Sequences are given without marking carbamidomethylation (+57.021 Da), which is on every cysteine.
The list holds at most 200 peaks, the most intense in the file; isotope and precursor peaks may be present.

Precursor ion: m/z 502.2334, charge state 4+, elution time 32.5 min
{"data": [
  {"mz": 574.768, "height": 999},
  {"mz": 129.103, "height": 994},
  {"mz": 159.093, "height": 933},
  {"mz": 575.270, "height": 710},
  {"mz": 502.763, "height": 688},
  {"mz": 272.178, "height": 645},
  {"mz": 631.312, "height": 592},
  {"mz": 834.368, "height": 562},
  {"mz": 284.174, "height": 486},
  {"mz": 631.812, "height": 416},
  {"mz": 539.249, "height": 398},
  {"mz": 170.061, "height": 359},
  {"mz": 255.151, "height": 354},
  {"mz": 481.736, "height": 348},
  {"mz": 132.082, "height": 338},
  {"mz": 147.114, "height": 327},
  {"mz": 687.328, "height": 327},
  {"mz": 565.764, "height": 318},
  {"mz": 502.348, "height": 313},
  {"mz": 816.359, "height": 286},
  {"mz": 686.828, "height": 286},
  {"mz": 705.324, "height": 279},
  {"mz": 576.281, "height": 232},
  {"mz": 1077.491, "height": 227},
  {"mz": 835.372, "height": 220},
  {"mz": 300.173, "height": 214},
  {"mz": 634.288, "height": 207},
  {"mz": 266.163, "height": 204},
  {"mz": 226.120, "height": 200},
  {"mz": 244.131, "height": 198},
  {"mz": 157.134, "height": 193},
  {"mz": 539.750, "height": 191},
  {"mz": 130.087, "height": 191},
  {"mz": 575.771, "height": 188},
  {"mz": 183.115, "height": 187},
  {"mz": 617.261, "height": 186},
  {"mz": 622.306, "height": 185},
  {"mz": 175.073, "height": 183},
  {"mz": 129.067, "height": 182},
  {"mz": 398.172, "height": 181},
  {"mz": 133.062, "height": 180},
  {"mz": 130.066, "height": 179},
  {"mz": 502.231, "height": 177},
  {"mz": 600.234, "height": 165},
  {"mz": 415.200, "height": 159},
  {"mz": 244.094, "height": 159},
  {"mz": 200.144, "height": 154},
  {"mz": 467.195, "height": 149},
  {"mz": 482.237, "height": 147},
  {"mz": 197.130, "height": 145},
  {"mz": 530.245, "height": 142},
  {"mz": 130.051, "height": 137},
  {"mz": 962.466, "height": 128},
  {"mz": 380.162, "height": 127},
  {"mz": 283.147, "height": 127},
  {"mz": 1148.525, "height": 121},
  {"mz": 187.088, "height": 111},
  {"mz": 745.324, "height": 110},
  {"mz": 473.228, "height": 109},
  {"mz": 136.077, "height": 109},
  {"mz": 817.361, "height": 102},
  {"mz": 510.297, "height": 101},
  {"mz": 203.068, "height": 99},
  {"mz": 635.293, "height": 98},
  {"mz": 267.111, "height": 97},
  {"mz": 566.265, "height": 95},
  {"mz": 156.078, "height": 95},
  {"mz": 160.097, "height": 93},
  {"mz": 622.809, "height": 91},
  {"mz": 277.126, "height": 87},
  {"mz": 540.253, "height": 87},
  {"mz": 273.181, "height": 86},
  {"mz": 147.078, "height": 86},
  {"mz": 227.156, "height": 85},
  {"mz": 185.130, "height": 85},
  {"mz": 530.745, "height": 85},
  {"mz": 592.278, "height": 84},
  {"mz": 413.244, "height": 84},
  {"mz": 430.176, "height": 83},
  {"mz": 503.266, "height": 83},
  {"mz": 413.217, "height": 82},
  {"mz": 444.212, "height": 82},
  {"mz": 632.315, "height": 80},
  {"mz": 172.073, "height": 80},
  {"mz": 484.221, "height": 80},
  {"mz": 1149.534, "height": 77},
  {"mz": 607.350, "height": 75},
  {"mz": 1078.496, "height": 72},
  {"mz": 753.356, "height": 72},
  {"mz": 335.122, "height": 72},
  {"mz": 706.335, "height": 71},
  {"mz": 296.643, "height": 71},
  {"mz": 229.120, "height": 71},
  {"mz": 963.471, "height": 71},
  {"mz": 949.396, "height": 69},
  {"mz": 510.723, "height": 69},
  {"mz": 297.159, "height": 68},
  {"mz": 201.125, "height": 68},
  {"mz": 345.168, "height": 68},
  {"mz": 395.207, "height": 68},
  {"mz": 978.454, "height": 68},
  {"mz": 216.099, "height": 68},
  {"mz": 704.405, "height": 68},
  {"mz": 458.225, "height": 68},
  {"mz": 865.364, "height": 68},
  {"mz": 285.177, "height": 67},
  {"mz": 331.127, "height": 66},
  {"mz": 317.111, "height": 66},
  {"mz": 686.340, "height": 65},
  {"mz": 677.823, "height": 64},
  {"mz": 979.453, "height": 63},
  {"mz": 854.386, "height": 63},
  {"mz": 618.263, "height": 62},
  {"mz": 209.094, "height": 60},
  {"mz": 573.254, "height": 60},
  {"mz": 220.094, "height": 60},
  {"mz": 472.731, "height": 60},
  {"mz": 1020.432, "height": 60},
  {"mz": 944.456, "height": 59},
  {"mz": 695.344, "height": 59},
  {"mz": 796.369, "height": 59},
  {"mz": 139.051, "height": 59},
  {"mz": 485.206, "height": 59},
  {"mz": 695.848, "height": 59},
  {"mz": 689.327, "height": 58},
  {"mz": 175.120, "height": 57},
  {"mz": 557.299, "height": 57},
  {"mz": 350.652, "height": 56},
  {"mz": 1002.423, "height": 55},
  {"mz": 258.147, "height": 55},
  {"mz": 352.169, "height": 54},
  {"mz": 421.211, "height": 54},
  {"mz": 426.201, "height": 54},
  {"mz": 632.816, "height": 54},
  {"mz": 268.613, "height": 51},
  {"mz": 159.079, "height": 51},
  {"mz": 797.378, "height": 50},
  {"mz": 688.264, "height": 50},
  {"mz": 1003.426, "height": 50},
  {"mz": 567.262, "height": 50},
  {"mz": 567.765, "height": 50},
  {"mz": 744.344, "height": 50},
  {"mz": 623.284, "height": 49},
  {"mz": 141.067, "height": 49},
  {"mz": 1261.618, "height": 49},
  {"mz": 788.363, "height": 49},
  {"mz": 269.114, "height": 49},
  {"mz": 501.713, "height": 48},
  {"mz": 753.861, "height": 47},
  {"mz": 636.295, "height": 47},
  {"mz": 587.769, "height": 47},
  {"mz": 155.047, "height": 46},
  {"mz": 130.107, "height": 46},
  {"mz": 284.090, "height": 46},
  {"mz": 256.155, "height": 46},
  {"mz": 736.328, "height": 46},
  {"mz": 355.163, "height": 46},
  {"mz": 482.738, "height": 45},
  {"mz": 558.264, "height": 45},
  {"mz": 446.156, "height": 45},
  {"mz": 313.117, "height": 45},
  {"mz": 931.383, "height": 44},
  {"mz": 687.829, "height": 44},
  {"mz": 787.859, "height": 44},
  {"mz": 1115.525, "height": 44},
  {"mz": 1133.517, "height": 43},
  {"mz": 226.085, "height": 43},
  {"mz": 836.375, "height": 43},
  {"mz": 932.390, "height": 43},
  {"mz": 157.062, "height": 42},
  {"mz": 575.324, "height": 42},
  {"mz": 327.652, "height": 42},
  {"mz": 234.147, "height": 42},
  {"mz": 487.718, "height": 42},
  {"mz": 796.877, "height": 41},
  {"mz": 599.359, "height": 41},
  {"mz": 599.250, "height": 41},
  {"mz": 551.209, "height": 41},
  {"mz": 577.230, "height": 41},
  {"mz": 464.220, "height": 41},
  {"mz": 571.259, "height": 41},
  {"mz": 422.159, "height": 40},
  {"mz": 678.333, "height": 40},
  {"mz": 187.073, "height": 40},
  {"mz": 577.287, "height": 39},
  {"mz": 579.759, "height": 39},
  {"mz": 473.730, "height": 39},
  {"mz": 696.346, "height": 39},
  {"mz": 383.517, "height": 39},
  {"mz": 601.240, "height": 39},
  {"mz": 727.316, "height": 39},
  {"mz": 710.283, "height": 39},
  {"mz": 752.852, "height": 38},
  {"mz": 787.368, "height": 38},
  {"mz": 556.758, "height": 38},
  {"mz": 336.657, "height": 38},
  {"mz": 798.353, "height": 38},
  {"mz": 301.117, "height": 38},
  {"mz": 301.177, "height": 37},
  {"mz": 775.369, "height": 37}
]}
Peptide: WLDSN(+0.98)QLADKEEYEHK (confidence 0.95)
Calculated mass: 2004.9065 Da
Error: -1.0 ppm
Share of listed intensity explained: 64%
Backbone bonds with an ion: 14 of 15
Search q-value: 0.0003
Precursor neutral mass: 2004.904 Da
Order not shown by the fragments: W1-L2
Peak assignments:
147.114  y1
284.174  y2
413.217  y3
576.281  y4
705.324  y5
834.368  y6
962.466  y7
481.736  y7^2
1077.491  y8
539.249  y8^2
1148.525  y9
574.768  y9^2
383.517  y9^3
1261.618  y10
631.312  y10^2
421.211  y10^3
695.344  y11^2
752.852  y12^2
796.369  y13^2
300.173  b2
415.200  b3
617.261  b5
745.324  b6
129.103  y1-H2O
130.087  y1-NH3
266.163  y2-H2O
395.207  y3-H2O
816.359  y6-H2O
944.456  y7-H2O
472.731  y7-H2O^2
530.245  y8-H2O^2
565.764  y9-H2O^2
622.306  y10-H2O^2
686.340  y11-H2O^2
686.828  y11-NH3^2
744.344  y12-NH3^2
787.368  y13-H2O^2
787.859  y13-NH3^2
484.221  b4-H2O
599.250  b5-H2O
600.234  b5-NH3
727.316  b6-H2O
788.363  b13-H2O^2
272.178  a2
157.134  internal LA-CO
159.079  internal AD-CO
175.073  internal DS-CO
185.130  internal LA
187.073  internal AD
201.125  internal LD-CO
203.068  internal DS
216.099  internal N(+0.98)Q-CO
229.120  internal LD
244.094  internal N(+0.98)Q
244.131  internal DK
258.147  internal KE
267.111  internal EH
313.117  internal SN(+0.98)Q-H2O
331.127  internal SN(+0.98)Q
422.159  internal EEY
430.176  internal YEH
444.212  internal SN(+0.98)QL
446.156  internal DSN(+0.98)Q
136.077  imm. Y
159.093  imm. W
160.097  imm. W iso1
273.181  a2 iso1
285.177  y2 iso1
301.177  b2 iso1
482.237  y7^2 iso1
482.738  y7^2 iso2
530.745  y8-H2O^2 iso1
539.750  y8^2 iso1
540.253  y8^2 iso2
566.265  y9-H2O^2 iso1
575.270  y9^2 iso1
575.771  y9^2 iso2
577.287  y4 iso1
601.240  b5-NH3 iso1
618.263  b5 iso1
622.809  y10-H2O^2 iso1
631.812  y10^2 iso1
632.315  y10^2 iso2
632.816  y10^2 iso3
687.328  y11-NH3^2 iso1
687.829  y11-NH3^2 iso2
695.848  y11^2 iso1
696.346  y11^2 iso2
796.877  y13^2 iso1
797.378  y13^2 iso2
817.361  y6-H2O iso1
835.372  y6 iso1
836.375  y6 iso2
963.471  y7 iso1
1078.496  y8 iso1
1149.534  y9 iso1

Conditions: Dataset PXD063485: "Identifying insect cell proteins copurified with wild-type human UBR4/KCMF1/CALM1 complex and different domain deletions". This sample is of Trichoplusia ni origin. Sample details: strain: High Five cells; material: purified recombinant human UBR4/KCMF1/CALM1 complex with copurified insect proteins; extract: HisTrap affinity and size-exclusion purification. Digestion protease: trypsin. Which instrument and fragmentation? Orbitrap Exploris 480 and HCD.